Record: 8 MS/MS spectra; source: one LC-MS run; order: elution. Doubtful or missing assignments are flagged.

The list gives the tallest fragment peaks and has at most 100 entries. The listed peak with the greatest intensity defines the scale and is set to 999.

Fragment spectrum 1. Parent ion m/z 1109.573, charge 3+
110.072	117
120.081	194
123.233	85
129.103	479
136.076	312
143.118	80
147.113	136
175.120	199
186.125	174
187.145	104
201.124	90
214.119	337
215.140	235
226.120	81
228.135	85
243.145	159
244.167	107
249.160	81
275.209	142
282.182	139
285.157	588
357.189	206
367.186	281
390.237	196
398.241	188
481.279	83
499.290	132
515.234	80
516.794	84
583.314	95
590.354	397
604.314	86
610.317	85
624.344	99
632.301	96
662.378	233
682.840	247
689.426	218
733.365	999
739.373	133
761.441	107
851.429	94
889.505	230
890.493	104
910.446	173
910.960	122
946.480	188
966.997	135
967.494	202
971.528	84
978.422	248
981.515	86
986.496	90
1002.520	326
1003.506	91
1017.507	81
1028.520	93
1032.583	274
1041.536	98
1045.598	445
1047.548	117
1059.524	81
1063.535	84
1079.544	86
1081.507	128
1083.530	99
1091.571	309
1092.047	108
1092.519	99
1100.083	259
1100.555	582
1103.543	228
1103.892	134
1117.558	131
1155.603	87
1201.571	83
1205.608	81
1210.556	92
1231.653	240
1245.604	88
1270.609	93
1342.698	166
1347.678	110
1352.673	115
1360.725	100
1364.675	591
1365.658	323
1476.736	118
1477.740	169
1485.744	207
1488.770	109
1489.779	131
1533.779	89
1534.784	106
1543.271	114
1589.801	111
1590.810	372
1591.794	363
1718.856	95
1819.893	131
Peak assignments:
* 175.120 = y1
* 733.365 = y7
* 367.186 = y7++
* 946.480 = y10
* 1364.675 = y14
* 682.840 = y14++
* 1477.740 = y15
* 739.373 = y15++
* 1591.794 = y16
* 201.124 = b2
* 1117.558 = b11
* 1092.519 = y11-NH3
* 282.182 = b3-H2O
* 1100.555 = b11-NH3
* 1476.736 = b14-NH3
* 1103.543 = p-NH3+++
* 214.119 = GGV internal
* 136.076 = Imm-Y
Sequences that fit:
- VTVYGAGNQNLYVNQLNLPGTYGGVPPYGGSR as its M+1 isotope | 85%
- other | 15%

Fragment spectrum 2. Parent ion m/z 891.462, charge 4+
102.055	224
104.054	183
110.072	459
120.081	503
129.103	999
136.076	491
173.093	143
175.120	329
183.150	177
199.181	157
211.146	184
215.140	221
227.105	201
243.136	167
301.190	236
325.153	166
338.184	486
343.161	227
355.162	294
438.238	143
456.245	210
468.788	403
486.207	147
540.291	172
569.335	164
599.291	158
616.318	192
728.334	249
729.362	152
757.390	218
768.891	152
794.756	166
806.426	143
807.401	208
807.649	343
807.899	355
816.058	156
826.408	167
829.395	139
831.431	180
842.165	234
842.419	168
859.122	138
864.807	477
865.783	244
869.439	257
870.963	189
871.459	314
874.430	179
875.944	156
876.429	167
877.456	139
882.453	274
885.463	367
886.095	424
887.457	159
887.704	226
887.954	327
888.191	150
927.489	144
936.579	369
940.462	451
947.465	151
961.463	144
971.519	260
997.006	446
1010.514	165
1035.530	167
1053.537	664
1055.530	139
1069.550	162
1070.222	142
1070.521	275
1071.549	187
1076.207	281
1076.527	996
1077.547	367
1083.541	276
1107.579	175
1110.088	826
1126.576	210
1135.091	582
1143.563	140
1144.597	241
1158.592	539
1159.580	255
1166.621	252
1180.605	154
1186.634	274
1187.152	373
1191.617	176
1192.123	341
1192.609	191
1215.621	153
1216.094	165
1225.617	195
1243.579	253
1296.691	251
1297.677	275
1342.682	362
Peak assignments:
* 175.120 = y1
* 936.579 = y9
* 468.788 = y9++
* 870.963 = y16++
* 1077.547 = y20++
* 1135.091 = y21++
* 1191.617 = y22++
* 794.756 = y22+++
* 1296.691 = y24++
* 864.807 = y24+++
* 842.419 = b8
* 876.429 = b24+++
* 1126.576 = y21-NH3++
* 102.055 = Imm-E
* 104.054 = Imm-M
* 110.072 = Imm-H
* 871.459 = y16++ 13C
* 1192.123 = y22++ 13C
Sequences that fit:
- AATPEQMLEPLLN[+0.9840]GNEIMQHTGLHPGPQVGLIR | 35%
- AATPEQMLEPLLNGN[+0.9840]EIMQHTGLHPGPQVGLIR | 5%
- other | 60%
Too few site-determining ions to place the modification firmly.

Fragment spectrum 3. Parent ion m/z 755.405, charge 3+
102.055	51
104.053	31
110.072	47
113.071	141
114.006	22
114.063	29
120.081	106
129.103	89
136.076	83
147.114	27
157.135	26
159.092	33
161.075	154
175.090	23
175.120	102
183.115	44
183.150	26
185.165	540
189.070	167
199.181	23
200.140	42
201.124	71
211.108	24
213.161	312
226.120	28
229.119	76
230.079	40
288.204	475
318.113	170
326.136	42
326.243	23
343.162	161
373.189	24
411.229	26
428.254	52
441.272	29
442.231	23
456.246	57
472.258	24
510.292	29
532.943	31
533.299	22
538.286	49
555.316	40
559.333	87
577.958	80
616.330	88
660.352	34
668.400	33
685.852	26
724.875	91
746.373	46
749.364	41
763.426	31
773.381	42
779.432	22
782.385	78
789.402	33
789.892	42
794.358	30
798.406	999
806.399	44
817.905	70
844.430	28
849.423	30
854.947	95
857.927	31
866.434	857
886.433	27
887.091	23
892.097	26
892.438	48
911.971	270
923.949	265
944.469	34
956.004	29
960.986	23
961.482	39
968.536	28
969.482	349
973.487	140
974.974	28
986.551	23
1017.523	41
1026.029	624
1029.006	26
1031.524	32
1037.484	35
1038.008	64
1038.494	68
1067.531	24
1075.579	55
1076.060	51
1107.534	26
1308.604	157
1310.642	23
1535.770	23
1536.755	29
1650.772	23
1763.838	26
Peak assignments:
* 175.120 = y1
* 288.204 = y2
* 559.333 = y4
* 961.482 = y7
* 685.852 = y10++
* 798.406 = y12++
* 854.947 = y13++
* 911.971 = y14++
* 969.482 = y15++
* 1026.029 = y16++
* 213.161 = b2
* 326.243 = b3
* 441.272 = b4
* 555.316 = b5
* 668.400 = b6
* 944.469 = y7-NH3
* 1107.534 = y8-NH3
* 789.402 = y12-H2O++
* 789.892 = y12-NH3++
* 538.286 = b5-NH3
* 185.165 = a2
* 201.124 = LD-CO internal
* 226.120 = PQ internal
* 229.119 = LD internal
* 230.079 = DN internal
* 343.162 = LDN internal
* 373.189 = PQF internal
* 442.231 = VLDN internal
* 456.246 = LDNI internal
* 472.258 = PQFV internal
* 120.081 = Imm-F
* 136.076 = Imm-Y
* 159.092 = Imm-W
Sequences that fit:
- LVLDNIPQFVYWTDRDLR as its M+1 isotope | 99%

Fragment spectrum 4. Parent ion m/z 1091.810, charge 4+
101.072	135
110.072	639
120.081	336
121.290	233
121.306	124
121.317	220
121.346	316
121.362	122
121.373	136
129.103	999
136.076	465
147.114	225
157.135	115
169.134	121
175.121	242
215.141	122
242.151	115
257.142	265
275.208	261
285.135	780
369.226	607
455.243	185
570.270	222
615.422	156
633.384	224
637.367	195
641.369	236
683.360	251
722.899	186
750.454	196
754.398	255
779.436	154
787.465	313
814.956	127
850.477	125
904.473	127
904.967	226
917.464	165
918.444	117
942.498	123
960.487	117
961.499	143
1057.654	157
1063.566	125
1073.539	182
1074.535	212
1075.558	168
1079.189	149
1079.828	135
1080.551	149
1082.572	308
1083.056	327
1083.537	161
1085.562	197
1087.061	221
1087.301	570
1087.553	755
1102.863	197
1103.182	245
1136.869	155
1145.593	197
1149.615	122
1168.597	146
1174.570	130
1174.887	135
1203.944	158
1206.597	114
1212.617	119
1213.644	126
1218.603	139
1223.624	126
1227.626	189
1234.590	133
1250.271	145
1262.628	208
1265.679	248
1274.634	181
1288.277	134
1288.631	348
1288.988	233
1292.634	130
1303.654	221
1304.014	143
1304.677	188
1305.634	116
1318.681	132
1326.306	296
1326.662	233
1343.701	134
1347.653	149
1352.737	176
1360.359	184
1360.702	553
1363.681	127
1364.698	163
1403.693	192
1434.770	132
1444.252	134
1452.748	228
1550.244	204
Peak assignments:
* 147.114 = y1
* 275.208 = y2
* 615.422 = y5
* 1057.654 = y9
* 633.384 = y11++
* 1434.770 = y25++
* 1304.014 = y34+++
* 1360.702 = y36+++
* 285.135 = b2
* 455.243 = b4
* 570.270 = b5
* 683.360 = b6
* 754.398 = b7
* 917.464 = b8
* 1550.244 = b27++
* 1103.182 = b29+++
* 1136.869 = b30+++
* 1174.570 = b31+++
* 1288.631 = b34+++
* 1326.306 = b35+++
* 129.103 = y1-H2O
* 257.142 = a2
* 1087.301 = p-H2O++++
* 1087.553 = p-NH3++++
* 101.072 = Imm-Q
* 110.072 = Imm-H
* 120.081 = Imm-F
* 136.076 = Imm-Y
Sequences that fit:
- HFGLDIAYEDTYAYSLQDARELINN[+0.9840]GQHATLLDNILKK | 50%
- HFGLDIAYEDTYAYSLQDARELIN[+0.9840]NGQHATLLDNILKK | 10%
- HFGLDIAYEDTYAYSLQDARELINNGQHATLLDNILKK as its M+1 isotope | 10%
- HFGLDIAYEDTYAYSLQDARELINNGQ[+0.9840]HATLLDNILKK | 10%
- other | 20%

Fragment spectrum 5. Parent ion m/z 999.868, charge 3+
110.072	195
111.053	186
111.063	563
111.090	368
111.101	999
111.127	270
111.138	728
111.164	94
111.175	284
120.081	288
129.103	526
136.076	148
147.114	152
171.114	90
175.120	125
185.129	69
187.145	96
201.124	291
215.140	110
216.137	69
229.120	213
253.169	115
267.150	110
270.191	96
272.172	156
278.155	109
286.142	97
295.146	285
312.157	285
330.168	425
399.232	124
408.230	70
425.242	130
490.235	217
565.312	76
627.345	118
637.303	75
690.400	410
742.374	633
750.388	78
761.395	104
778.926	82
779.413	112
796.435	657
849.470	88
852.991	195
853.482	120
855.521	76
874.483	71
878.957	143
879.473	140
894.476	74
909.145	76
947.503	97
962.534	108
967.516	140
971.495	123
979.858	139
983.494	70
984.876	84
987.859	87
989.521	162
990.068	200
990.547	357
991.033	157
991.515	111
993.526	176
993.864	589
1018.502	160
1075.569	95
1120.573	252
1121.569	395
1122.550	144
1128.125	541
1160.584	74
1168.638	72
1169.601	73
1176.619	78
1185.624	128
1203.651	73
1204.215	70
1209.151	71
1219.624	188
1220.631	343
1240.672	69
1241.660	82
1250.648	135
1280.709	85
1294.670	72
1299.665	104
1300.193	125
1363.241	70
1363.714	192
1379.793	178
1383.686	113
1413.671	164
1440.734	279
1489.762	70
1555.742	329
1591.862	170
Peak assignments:
* 175.120 = y1
* 272.172 = y2
* 565.312 = y5
* 849.470 = y8
* 425.242 = y8++
* 962.534 = y9
* 1240.672 = y11
* 1440.734 = y13
* 990.068 = y18++
* 1128.125 = y20++
* 1185.624 = y21++
* 1299.665 = y23++
* 270.191 = b2
* 399.232 = b3
* 627.345 = b5
* 742.374 = b6
* 1018.502 = b8
* 778.926 = b13++
* 878.957 = b15++
* 1294.670 = b23++
* 1176.619 = y21-H2O++
* 253.169 = b2-NH3
* 993.526 = p-H2O+++
* 993.864 = p-NH3+++
* 286.142 = EVG internal
* 110.072 = Imm-H
* 120.081 = Imm-F
Sequences that fit:
- LREVEDFEVGLLRAEFMLGNIGVHPR as its M+1 isotope | 99%

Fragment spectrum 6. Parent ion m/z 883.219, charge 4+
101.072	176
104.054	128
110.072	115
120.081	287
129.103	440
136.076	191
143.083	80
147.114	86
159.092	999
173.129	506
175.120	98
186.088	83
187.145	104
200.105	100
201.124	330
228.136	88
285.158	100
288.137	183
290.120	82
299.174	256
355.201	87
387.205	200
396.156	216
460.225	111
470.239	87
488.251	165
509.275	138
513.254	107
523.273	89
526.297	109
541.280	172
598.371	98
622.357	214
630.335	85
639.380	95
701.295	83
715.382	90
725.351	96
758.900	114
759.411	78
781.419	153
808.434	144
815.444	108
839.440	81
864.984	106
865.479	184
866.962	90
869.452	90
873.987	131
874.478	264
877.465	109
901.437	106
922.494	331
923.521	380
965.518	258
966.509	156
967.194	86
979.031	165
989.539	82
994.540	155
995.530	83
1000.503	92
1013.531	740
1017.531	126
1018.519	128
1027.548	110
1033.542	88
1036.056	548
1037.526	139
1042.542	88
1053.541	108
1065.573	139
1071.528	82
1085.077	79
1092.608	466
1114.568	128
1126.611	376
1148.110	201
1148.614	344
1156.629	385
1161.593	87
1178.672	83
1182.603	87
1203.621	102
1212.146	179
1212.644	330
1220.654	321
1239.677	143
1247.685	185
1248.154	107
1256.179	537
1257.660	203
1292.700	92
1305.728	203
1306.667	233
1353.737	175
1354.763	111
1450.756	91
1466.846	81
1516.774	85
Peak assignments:
* 147.114 = y1
* 781.419 = y7
* 994.540 = y9
* 1065.573 = y10
* 1178.672 = y11
* 1292.700 = y12
* 715.382 = y13++
* 1516.774 = y14
* 758.900 = y14++
* 815.444 = y15++
* 864.984 = y16++
* 922.494 = y17++
* 979.031 = y18++
* 1036.056 = y19++
* 1092.608 = y20++
* 1156.629 = y21++
* 1220.654 = y22++
* 1256.179 = y23++
* 1305.728 = y24++
* 967.194 = y27+++
* 201.124 = b2
* 387.205 = b3
* 488.251 = b4
* 630.335 = b6
* 1018.519 = b10
* 129.103 = y1-H2O
* 1027.548 = y19-NH3++
* 1148.110 = y21-NH3++
* 1212.146 = y22-NH3++
* 1247.685 = y23-NH3++
* 470.239 = b4-H2O
* 541.280 = b5-H2O
* 901.437 = b9-H2O
* 1000.503 = b10-H2O
* 1071.528 = b11-H2O
* 173.129 = a2
* 143.083 = AA internal
* 186.088 = AN internal
* 200.105 = AQ internal
* 228.136 = LN internal
* 285.158 = ANV internal
* 288.137 = WT internal
* 290.120 = TGM internal
* 299.174 = VAQ internal
* 101.072 = Imm-Q
* 104.054 = Imm-M
* 110.072 = Imm-H
* 120.081 = Imm-F
* 159.092 = Imm-W
* 865.479 = y16++ 13C
* 1148.614 = y21-NH3++ 13C
* 1212.644 = y22-NH3++ 13C
Sequences that fit:
- SLWTAATGMVAQQLNIDVISHNLANVNTSGFKK as its M+1 isotope | 99%

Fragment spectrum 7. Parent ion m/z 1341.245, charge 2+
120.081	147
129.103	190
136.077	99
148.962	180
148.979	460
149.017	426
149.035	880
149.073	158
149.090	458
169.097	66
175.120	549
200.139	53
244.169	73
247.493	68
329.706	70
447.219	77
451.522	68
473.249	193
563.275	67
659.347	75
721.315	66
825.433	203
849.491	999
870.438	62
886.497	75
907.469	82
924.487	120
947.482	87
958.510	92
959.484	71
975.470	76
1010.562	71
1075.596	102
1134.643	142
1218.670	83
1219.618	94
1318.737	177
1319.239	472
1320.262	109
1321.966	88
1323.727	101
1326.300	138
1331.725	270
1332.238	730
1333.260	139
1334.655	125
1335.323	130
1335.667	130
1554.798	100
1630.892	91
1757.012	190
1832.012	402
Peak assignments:
* 175.120 = y1
* 849.491 = y7
* 1757.012 = y16
* 825.433 = b7
* 1134.643 = b10
* 1832.012 = b17
* 907.469 = b8-NH3
* 1332.238 = p-NH3++
* 120.081 = Imm-F
* 136.077 = Imm-Y
Sequences that fit:
- FTGYSLRVPIPTVSVVDFTAILER as its M+1 isotope | 60%
- other | 40%

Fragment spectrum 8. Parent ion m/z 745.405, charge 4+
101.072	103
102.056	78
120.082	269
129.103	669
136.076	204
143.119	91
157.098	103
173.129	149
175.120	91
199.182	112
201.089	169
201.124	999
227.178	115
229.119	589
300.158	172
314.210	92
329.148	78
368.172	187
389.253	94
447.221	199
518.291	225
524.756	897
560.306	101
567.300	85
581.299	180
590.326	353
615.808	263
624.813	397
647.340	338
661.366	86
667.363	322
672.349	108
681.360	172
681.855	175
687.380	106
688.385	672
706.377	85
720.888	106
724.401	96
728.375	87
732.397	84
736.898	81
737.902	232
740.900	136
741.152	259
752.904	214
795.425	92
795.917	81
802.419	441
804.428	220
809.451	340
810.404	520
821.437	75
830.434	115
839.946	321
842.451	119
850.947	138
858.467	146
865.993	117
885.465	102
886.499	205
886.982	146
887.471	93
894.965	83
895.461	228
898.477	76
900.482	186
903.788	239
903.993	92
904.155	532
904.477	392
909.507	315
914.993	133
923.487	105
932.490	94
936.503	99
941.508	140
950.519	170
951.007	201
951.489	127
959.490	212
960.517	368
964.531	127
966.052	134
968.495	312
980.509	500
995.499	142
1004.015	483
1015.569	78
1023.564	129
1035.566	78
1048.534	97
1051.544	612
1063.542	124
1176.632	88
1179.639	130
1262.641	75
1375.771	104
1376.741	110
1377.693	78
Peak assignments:
* 175.120 = y1
* 389.253 = y3
* 518.291 = y4
* 647.340 = y5
* 810.404 = y6
* 923.487 = y7
* 980.509 = y8
* 1051.544 = y9
* 1179.639 = y10
* 590.326 = y10++
* 1375.771 = y12
* 688.385 = y12++
* 752.904 = y13++
* 809.451 = y14++
* 865.993 = y15++
* 909.507 = y16++
* 966.052 = y17++
* 1023.564 = y18++
* 804.428 = y21+++
* 941.508 = y25+++
* 706.377 = y25++++
* 960.517 = y26+++
* 157.098 = b2
* 964.531 = b18++
* 129.103 = a2
* 740.900 = p-H2O++++
* 741.152 = p-NH3++++
* 314.210 = LSI internal
* 101.072 = Imm-Q
* 102.056 = Imm-E
* 136.076 = Imm-Y
Sequences that fit:
- VGIGQLEVVDLSILEPVKAGLYEEITR and a calcium ion in place of two protons (+37.947 Da), position not fixed by the fragments | 90%

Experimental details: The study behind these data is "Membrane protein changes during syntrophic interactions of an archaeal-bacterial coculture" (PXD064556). The study covers Nitratidesulfovibrio vulgaris str. Hildenborough and Methanococcus maripaludis S2. Recorded for this sample: material: whole cells; medium: CCMA medium, anaerobic, 37 °C; time: stationary phase. Digested with trypsin. Mass spectrometer Orbitrap Exploris 480, fragmentation HCD.